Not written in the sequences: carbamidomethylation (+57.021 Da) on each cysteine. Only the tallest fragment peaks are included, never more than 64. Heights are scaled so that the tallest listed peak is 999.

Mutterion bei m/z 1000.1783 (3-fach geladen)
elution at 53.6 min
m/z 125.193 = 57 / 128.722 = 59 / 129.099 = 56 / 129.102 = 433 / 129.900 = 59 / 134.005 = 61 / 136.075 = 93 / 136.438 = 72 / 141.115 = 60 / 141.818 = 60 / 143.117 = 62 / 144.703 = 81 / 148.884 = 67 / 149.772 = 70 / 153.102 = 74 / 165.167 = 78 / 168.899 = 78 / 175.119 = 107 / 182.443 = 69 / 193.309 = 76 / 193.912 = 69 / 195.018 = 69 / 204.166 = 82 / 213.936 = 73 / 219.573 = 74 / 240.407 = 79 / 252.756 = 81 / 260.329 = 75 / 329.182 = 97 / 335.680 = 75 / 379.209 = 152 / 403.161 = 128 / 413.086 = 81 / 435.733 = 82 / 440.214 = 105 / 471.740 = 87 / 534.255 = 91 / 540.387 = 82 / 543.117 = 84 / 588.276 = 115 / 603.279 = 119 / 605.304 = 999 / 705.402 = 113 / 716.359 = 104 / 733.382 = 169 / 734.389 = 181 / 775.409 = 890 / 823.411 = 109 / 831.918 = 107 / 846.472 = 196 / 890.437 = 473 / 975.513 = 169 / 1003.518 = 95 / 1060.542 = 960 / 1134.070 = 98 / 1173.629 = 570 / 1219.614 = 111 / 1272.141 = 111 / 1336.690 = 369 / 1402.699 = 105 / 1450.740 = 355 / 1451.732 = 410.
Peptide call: KAEQYLLENETTKNYLGIDGIPEFGR [0.99]
PTMs: none | Elemental formula: C134H208N34O44 | Error: +1.6 ppm | Explained intensity: 66% | Bond coverage: 14 of 25 | Protein: Aspartate aminotransferase (aspC, P00509) | Neutral mass: 2997.513 Da | Residues the ladder does not order: K1-E3, Q4-L6, N9-K13, G20-I21, P22-E23, F24-G25
Fragment annotation:
m/z 175.119: y1
m/z 379.209: y3
m/z 605.304: y5
m/z 775.409: y7
m/z 890.437: y8
m/z 1003.518: y9
m/z 1060.542: y10
m/z 1173.629: y11
m/z 1336.690: y12
m/z 1450.740: y13
m/z 329.182: b3
m/z 733.382: b6
m/z 846.472: b7
m/z 975.513: b8
m/z 831.918: b14(2+)
m/z 588.276: y5-NH3
m/z 440.214: b4-NH3
m/z 603.279: b5-NH3
m/z 716.359: b6-NH3
m/z 823.411: b14-NH3(2+)
m/z 534.255: internal EQYL
m/z 136.075: imm Y
m/z 1451.732: y13 isotope

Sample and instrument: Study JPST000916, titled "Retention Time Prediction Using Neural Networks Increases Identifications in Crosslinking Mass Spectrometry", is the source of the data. Species sampled: Escherichia coli. Sample details: material: Fanconi anaemia monoubiquitin ligase complex; extract: SCX fractionation; fraction: SCX 25 to 28. The peptides come from proteins digested with trypsin. MS/MS acquired on Q Exactive.